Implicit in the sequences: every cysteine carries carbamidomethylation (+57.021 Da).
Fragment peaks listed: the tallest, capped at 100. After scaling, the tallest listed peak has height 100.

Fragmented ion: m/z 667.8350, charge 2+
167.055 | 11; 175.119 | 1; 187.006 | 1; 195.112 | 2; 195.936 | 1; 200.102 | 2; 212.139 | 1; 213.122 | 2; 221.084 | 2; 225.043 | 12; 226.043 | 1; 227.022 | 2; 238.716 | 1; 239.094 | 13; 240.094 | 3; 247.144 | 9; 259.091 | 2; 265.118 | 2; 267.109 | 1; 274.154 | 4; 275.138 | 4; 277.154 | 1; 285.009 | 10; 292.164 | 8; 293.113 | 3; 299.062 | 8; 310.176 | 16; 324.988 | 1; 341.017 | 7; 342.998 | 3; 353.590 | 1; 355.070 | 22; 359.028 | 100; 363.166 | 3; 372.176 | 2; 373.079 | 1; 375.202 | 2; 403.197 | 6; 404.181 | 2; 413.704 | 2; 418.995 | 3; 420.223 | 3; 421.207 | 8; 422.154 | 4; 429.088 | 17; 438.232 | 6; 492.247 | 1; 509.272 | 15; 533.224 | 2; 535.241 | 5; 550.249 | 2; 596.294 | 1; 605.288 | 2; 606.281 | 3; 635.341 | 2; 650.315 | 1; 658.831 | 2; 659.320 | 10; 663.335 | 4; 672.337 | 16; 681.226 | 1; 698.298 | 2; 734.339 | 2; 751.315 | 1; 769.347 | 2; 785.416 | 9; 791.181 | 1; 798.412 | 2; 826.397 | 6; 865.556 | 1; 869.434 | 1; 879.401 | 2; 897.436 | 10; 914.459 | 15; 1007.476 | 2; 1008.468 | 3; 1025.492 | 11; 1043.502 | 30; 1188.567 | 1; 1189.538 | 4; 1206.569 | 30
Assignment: KYEELYAQYK, probability 99%
PTMs: none
Elemental formula: C63H91N13O19
Calculated monoisotopic mass: 1333.6554 Da
Mass error: +0.0 ppm
Intensity explained: 50%
Protein match: Small ribosomal subunit protein uS19 (rpsS, O66435)
Position in protein: 85-94
Protein's organism: Aquifex aeolicus
Residues whose order the peaks leave open: none
Fragment ions:
* 200.102 = int AQ
* 259.091 = int EE
* 265.118 = int YE-CO
* 274.154 = b2-H2O
* 275.138 = b2-NH3
* 277.154 = int LY
* 292.164 = b2
* 293.113 = int YE
* 310.176 = y2
* 363.166 = int YAQ
* 372.176 = int EEL
* 403.197 = b3-H2O
* 404.181 = b3-NH3
* 413.704 = b6(2+)
* 420.223 = y3-H2O
* 421.207 = b3
* 422.154 = int YEE
* 438.232 = y3
* 492.247 = y4-NH3
* 509.272 = y4
* 533.224 = b4-NH3
* 535.241 = int YEEL
* 550.249 = b4
* 635.341 = a5
* 658.831 = p-H2O(2+)
* 659.320 = p-NH3(2+)
* 663.335 = b5
* 672.337 = y5
* 785.416 = y6
* 826.397 = b6
* 869.434 = a7
* 897.436 = b7
* 914.459 = y7
* 1007.476 = b8-H2O
* 1008.468 = b8-NH3
* 1025.492 = b8
* 1043.502 = y8
* 1188.567 = b9
* 1189.538 = y9-NH3
* 1206.569 = y9

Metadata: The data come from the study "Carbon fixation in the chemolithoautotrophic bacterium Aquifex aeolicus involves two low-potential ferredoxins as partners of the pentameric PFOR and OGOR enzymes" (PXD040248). Organism(s): Aquifex aeolicus. Conditions of this sample: strain: VF5; material: cells; medium: SME mineral medium with thiosulfate under H2/CO2; time: late exponential phase; extract: total protein extract (5% SDS), S-Trap digestion. Proteolytic enzyme: trypsin. Instrument: Q Exactive, HCD.